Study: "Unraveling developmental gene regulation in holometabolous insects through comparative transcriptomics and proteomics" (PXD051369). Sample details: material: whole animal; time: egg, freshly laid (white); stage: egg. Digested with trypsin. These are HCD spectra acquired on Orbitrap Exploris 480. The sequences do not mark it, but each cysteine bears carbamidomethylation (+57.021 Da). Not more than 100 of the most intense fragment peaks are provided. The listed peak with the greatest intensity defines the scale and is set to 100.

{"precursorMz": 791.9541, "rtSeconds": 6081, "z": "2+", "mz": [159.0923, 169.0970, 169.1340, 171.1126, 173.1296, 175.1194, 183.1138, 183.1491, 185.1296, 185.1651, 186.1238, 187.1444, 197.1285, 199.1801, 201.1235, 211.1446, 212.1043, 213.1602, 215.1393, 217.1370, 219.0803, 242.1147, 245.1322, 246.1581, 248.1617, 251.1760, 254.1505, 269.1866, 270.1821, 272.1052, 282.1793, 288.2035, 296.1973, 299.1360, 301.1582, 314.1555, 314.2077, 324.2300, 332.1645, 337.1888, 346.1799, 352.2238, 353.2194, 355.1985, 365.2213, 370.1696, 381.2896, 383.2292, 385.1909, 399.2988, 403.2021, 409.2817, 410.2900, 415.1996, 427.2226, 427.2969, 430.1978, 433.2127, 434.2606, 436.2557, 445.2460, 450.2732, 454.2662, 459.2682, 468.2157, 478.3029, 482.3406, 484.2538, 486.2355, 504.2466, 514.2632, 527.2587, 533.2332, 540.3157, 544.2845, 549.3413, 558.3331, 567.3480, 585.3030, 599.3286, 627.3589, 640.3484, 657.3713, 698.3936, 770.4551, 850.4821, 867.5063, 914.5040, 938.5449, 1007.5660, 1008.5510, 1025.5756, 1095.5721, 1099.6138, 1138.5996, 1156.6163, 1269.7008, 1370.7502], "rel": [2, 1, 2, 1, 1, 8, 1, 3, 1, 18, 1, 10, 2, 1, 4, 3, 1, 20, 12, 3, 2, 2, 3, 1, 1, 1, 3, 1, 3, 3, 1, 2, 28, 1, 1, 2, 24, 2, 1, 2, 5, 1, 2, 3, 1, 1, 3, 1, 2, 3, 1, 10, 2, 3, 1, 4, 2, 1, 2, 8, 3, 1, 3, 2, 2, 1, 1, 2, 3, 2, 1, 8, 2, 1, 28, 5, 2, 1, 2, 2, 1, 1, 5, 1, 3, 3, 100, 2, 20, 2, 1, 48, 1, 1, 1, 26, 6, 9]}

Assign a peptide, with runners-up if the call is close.
IVTLMSAPIIPNSAR (confidence 0.99)

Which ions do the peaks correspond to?
867.5063 (y(8)) | 1025.5756 (y(10)) | 544.2845 (y(5)) | 296.1973 (b(3)-H2O) | 1156.6163 (y(11)) | 314.2077 (b(3)) | 213.1602 (b(2)) | 938.5449 (y(9)) | 185.1651 (a(2)) | 215.1393 (int. TL) | 187.1444 (int. TL-CO) | 409.2817 (b(4)-H2O) | 1370.7502 (y(13)) | 527.2587 (y(5)-NH3) | 175.1194 (y(1)) | 1269.7008 (y(12)) | 657.3713 (y(6)) | 346.1799 (int. TLM) | 427.2969 (b(4)) | 201.1235 (int. VT) | 217.1370 (int. LM-CO) | 850.4821 (y(8)-NH3) | 211.1446 (int. PI) | 245.1322 (int. LM) | 399.2988 (a(4)) | 770.4551 (y(7)) | 183.1491 (int. PI-CO) | 445.2460 (int. VTLM) | 314.1555 (int. LMS-H2O) | 434.2606 (y(8) 2+) | 324.2300 (int. PII) | 197.1285 (int. TL-H2O) | 558.3331 (b(5)) | 219.0803 (int. MS) | 1007.5660 (y(10)-H2O) | 698.3936 (b(7)-H2O) | 183.1138 (int. VT-H2O) | 1008.5510 (y(10)-NH3) | 627.3589 (b(6)-H2O) | 299.1360 (int. PNS) | 173.1296 (int. VT-CO) | 169.0970 (int. AP) | 433.2127 (int. TLMS) | 1138.5996 (y(11)-H2O) | 332.1645 (int. LMS) | 212.1043 (int. PN) | 282.1793 (int. API) | 246.1581 (y(2)) | 640.3484 (y(6)-NH3) | 403.2021 (int. LMSA)

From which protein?
Uncharacterized protein (A0A8R2DMM1), residues 130 to 144 (not unique: other genes encoding it, 5).

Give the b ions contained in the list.
b2, b3, b4 and b5.

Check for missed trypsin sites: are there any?
It has none.

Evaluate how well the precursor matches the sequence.
Calculated m/z: 791.9529; error: +1.5 ppm.